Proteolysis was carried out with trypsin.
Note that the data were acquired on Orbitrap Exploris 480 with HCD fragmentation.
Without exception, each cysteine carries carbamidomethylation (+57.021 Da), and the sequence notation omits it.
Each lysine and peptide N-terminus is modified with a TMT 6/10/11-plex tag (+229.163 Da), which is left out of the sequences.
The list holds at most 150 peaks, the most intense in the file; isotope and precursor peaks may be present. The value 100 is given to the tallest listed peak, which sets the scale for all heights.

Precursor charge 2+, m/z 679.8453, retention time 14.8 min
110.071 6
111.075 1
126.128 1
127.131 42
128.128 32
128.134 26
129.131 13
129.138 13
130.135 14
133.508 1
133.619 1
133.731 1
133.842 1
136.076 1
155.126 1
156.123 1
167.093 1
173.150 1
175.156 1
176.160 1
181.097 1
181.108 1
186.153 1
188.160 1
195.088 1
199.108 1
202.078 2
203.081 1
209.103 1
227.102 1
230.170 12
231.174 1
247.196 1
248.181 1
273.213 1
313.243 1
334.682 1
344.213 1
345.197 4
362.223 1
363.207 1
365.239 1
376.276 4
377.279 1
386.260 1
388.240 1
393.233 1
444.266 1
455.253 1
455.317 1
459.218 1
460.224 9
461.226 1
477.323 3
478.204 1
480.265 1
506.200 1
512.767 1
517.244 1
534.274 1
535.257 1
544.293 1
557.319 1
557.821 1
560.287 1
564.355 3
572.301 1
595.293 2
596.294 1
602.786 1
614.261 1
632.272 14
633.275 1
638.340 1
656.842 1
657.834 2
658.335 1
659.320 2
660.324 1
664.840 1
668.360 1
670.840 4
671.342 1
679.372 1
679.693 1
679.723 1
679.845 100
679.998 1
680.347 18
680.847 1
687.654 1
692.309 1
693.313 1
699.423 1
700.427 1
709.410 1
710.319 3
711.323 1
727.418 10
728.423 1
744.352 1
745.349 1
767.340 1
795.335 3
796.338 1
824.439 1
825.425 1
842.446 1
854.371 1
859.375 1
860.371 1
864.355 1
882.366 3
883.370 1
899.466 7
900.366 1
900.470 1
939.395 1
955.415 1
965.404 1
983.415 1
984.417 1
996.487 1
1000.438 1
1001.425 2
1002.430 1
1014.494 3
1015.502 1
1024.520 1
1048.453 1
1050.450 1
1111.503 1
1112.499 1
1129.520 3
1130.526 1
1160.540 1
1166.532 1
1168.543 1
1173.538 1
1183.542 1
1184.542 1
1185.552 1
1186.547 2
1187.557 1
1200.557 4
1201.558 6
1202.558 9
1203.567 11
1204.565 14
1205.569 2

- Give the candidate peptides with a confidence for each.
  DDGDYSTK
Posterior probability: 99%

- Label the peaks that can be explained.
  679.845 precursor 2+; 127.131 reporter; 128.128 reporter; 128.134 reporter; 680.347 precursor 2+ M+1; 130.135 reporter; 632.272 b_4; 129.131 reporter; 129.138 reporter; 230.170 whole tag; 727.418 y_4; 460.224 b_2; 899.466 y_6; 376.276 y_1; 670.840 precursor-H2O 2+; 345.197 b_1; 1014.494 y_7; 564.355 y_3; 477.323 y_2; 795.335 b_5; 882.366 b_6; 983.415 b_7; 633.275 b_4 M+1; 517.244 b_3; 728.423 y_4 M+1; 965.404 b_7-H2O; 900.470 y_6 M+1; 854.371 a_6; 767.340 a_5; 671.342 precursor-H2O 2+ M+1; 842.446 y_5; 864.355 b_6-H2O; 1015.502 y_7 M+1; 955.415 a_7; 461.226 b_2 M+1; 136.076 imm(Y); 231.174 whole tag M+1; 824.439 y_5-H2O; 996.487 y_7-H2O; 825.425 y_5-NH3; 680.847 precursor 2+ M+2; 796.338 b_5 M+1; 126.128 reporter; 883.370 b_6 M+1; 614.261 b_4-H2O; 984.417 b_7 M+1; 709.410 y_4-H2O; 377.279 y_1 M+1

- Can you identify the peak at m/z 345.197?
  At m/z 345.197 the ion is b_1, which denotes the first residue (D), charge 1+.

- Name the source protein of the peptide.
  TonB-dependent receptor (EG352_14390, A0AAD0Z0J5, Chryseobacterium indologenes), residues 581 to 588; the same sequence is also encoded elsewhere (other genes: 1).

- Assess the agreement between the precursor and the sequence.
  The calculated m/z equals 679.8456; accordingly, the error equals -0.5 ppm.

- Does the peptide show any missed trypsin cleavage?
  Zero.